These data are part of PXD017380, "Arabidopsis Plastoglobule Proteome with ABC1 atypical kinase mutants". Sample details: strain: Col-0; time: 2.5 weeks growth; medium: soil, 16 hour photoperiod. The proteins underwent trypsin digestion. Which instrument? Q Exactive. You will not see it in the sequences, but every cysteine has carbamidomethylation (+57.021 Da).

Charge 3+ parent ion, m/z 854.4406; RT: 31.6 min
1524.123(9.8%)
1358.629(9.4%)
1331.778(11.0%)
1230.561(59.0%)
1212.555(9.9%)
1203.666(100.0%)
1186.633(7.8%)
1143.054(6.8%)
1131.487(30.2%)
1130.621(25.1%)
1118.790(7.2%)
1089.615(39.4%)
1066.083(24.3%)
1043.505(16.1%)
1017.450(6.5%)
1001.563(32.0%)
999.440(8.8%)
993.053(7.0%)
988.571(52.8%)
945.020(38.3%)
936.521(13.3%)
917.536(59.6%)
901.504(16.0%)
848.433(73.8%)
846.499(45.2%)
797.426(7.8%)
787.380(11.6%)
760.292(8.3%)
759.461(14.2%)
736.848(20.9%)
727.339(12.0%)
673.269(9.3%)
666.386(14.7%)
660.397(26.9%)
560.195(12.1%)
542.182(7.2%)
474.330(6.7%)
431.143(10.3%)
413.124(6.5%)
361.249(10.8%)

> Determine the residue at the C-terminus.
Lysine, K.

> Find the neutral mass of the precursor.
With 1.00728 as the proton mass, (m/z − 1.00728) × 3 = 2560.300 Da.

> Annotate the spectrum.
m/z 361.249: y3
m/z 474.330: y4
m/z 660.397: y6
m/z 759.461: y7
m/z 846.499: y8
m/z 917.536: y9
m/z 988.571: y10
m/z 1089.615: y11
m/z 1203.666: y12
m/z 1331.778: y13
m/z 666.386: y13++
m/z 901.504: y17++
m/z 945.020: y18++
m/z 1001.563: y19++
m/z 1066.083: y20++
m/z 1130.621: y21++
m/z 431.143: b4
m/z 560.195: b5
m/z 673.269: b6
m/z 760.292: b7
m/z 1017.450: b9
m/z 1131.487: b10
m/z 1230.561: b11
m/z 1358.629: b12
m/z 736.848: b13++
m/z 787.380: b14++
m/z 1186.633: y12-NH3
m/z 936.521: y18-NH3++
m/z 993.053: y19-NH3++
m/z 413.124: b4-H2O
m/z 542.182: b5-H2O
m/z 999.440: b9-H2O
m/z 1212.555: b11-H2O
m/z 1143.054: b22-NH3++
m/z 848.433: p-H2O+++

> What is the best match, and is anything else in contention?
GDEEELSKENVKNTAASVGEITLK
Confidence: 0.99

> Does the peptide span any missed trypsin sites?
Missed after K8 and K12; count 2.

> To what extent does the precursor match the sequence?
From the calculated m/z, 854.4362, an error of +5.1 ppm follows.

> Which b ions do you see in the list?
b4, b5, b6, b7, b9, b10, b11, b12, b13 and b14.

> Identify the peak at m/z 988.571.
The ion y10 accounts for m/z 988.571: the last 10 residues (AASVGEITLK), charge 1+.